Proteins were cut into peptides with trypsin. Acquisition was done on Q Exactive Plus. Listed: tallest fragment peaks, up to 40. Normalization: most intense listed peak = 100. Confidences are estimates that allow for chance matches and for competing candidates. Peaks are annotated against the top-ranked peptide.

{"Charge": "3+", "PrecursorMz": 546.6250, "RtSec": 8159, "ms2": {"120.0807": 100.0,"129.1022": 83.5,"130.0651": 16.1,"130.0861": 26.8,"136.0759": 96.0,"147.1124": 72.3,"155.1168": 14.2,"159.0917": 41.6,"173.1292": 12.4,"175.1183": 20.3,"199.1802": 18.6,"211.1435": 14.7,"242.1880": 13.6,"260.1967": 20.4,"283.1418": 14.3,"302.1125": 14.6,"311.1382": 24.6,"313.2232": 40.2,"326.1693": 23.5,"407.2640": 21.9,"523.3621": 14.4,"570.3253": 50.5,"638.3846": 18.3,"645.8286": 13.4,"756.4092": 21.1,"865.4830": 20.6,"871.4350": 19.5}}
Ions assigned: 147.11 is y1, 260.20 is y2, 407.26 is y3, 570.33 is y4, 756.41 is y5, 871.44 is y6, 242.19 is b2, 313.22 is b3, 523.36 is b5, 638.38 is b6, 129.10 is y1-18, 130.09 is y1-17, 211.14 is PL internal, 283.14 is YF-28 internal, 302.11 is DW internal, 311.14 is YF internal, 326.17 is PLD internal, 120.08 is Imm-F, 136.08 is Imm-Y, 159.09 is Imm-W
Candidate: KLAPLDEDWYFIK
Estimated confidence: 99%
Alternative assignments: none
PTMs: none; Molecular formula: C80H116N16O21; Monoisotopic mass: 1636.8501 Da; Precursor mass error: +1.9 ppm; Intensity explained: 86%; Bond coverage: 10 of 12; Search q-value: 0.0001; Source protein: 40S ribosomal protein S19, putative (PBANKA_0522800, A0A509AGL9); Position in protein: 67-79; Protein's organism: Plasmodium berghei; Neutral mass: 1636.853 Da; Order taken from the database: K1-L2, P4-L5